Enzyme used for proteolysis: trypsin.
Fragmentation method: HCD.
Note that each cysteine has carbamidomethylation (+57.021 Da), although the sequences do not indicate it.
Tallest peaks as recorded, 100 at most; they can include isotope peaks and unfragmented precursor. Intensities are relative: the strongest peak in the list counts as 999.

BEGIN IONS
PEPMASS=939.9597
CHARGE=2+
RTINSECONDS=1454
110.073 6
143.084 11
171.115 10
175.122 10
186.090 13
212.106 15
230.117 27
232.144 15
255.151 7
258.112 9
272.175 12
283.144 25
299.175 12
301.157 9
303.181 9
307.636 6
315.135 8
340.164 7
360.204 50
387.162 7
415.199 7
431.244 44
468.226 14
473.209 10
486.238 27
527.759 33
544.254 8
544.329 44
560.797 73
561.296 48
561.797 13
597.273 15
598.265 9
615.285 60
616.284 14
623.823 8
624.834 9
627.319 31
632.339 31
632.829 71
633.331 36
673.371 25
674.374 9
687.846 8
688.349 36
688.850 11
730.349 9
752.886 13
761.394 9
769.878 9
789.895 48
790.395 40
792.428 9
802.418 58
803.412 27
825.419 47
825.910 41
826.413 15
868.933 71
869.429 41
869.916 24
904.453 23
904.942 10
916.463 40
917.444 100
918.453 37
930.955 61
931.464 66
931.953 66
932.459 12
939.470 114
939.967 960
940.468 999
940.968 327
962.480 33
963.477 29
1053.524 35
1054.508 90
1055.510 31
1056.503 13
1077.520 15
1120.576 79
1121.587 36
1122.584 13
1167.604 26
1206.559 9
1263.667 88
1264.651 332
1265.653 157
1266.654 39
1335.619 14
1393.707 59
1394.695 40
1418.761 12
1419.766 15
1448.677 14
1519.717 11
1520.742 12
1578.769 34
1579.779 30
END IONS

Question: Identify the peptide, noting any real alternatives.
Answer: AASAGQEPLHN[+0.9840]EELAGAGR
Match probability: 0.99
Other possibilities: none close

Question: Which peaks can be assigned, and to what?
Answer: 110.073 Imm-H | 143.084 b2 | 175.122 y1 | 186.090 internal GQ | 212.106 b3-18 | 230.117 b3 | 232.144 y2 | 258.112 internal QE | 283.144 b4-18 | 301.157 b4 | 303.181 y3 | 315.135 internal GQE | 340.164 b5-18 | 360.204 y4 | 431.244 y5 | 468.226 b6-18 | 486.238 b6 | 527.759 y10^2 | 544.329 y6 | 597.273 b7-18 | 598.265 b7-17 | 615.285 b7 | 616.284 b7 isotope | 623.823 y12-18^2 | 632.829 y12^2 | 633.331 y12^2 isotope | 673.371 y7 | 674.374 y7 isotope | 688.349 y13-18^2 | 688.850 y13-18^2 isotope | 789.895 y15^2 | 790.395 y15^2 isotope | 802.418 y8 | 825.419 b9 | 868.933 y17^2 | 869.429 y17^2 isotope | 904.453 y18^2 | 917.444 y9 | 918.453 y9 isotope | 930.955 p-18^2 | 931.464 p-18^2 isotope | 939.967 p^2 | 940.468 p^2 isotope | 940.968 p^2 2nd isotope | 962.480 b10 | 963.477 b10 isotope | 1054.508 y10 | 1055.510 y10 isotope | 1077.520 b11 | 1167.604 y11 | 1206.559 b12 | 1264.651 y12 | 1265.653 y12 isotope | 1266.654 y12 2nd isotope | 1335.619 b13 | 1393.707 y13 | 1448.677 b14 | 1519.717 b15 | 1578.769 y15 | 1579.779 y15 isotope

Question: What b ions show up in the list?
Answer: b2, b3, b4, b6, b7, b9, b10, b11, b12, b13, b14 and b15.

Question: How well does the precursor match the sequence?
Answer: The theoretical value, m/z 939.9507, yields a relative error of +9.6 ppm.

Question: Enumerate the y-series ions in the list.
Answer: y1, y2, y3, y4, y5, y6, y7, y8, y9, y10, y11, y12, y13, y15, y17 and y18.